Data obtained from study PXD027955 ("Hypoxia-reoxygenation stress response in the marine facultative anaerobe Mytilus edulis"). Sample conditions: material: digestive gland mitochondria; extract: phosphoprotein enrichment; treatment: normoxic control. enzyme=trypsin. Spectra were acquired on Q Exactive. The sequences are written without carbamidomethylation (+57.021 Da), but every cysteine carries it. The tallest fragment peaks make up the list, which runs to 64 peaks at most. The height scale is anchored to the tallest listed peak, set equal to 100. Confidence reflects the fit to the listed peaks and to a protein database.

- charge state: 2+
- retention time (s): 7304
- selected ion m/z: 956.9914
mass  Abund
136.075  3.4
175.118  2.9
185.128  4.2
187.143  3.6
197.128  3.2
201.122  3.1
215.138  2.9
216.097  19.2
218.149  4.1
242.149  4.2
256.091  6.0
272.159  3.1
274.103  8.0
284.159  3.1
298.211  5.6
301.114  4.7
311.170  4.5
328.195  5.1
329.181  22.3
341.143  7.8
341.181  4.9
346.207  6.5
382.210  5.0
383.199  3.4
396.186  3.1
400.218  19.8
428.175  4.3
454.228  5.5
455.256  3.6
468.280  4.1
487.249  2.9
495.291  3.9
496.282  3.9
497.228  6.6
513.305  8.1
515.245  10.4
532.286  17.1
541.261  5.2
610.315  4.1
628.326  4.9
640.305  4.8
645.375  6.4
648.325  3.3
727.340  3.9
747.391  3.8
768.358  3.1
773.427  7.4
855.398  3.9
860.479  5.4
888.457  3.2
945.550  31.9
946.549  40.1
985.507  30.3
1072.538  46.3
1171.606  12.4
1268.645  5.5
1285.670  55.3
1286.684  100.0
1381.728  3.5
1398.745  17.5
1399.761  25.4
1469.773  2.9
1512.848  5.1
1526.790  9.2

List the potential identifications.
  GDTLGALNVSPDQLWQAK [0.99]

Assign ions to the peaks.
185.13 int AL; 187.14 int TL-CO; 197.13 int TL-H2O; 201.12 y2-NH3; 215.14 int TL; 218.15 y2; 242.15 int QL; 256.09 b3-H2O; 272.16 int TLG; 274.10 b3; 284.16 int VSP; 328.20 y3-H2O; 329.18 y3-NH3; 341.14 int PDQ; 346.21 y3; 428.18 int SPDQ; 454.23 int PDQL; 487.25 a6; 497.23 b6-H2O; 515.25 b6; 532.29 y4; 610.32 b7-H2O; 628.33 b7; 640.31 int PDQLW; 645.38 y5; 773.43 y6; 888.46 y7; 985.51 y8; 1072.54 y9; 1171.61 y10; 1398.75 y12; 1469.77 y13; 1526.79 y14

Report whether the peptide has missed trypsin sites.
No missed cleavages.